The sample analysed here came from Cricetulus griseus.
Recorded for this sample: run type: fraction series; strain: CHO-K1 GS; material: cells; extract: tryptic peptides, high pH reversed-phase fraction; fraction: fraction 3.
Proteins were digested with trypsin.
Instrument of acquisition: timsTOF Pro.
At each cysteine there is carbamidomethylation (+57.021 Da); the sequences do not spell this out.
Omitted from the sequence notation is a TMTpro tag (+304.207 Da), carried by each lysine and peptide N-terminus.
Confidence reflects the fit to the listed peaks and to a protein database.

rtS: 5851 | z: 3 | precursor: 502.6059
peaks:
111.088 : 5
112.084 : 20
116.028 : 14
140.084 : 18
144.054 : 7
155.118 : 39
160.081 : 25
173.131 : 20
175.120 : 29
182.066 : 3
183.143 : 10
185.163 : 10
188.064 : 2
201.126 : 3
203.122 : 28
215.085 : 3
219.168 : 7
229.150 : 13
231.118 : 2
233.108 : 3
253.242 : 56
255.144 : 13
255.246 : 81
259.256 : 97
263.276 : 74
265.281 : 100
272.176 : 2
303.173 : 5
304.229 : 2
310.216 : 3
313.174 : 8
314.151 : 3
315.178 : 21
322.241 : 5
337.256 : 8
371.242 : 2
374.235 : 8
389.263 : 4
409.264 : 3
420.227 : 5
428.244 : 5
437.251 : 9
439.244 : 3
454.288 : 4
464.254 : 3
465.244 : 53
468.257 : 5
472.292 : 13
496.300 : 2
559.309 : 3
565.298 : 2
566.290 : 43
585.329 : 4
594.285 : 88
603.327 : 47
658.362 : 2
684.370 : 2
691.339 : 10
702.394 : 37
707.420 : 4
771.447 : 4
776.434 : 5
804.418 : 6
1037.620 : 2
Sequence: CEPIVMTVPR
Confidence in the match: 99%
Alternative assignments: nothing close
Theoretical neutral mass: 1504.8066 Da; Precursor mass error: -7.1 ppm; Matched intensity: 32%; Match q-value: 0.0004; Neutral mass: 1504.796 Da; Residues the ladder does not order: none
Fragment assignments:
mz,ion
175.12,y1
255.14,y2-NH3
272.18,y2
371.24,y3
437.25,a1
465.24,b1
472.29,y4
566.29,a2
585.33,y5-H2O
594.29,b2
603.33,y5
691.34,b3
702.39,y6
804.42,b4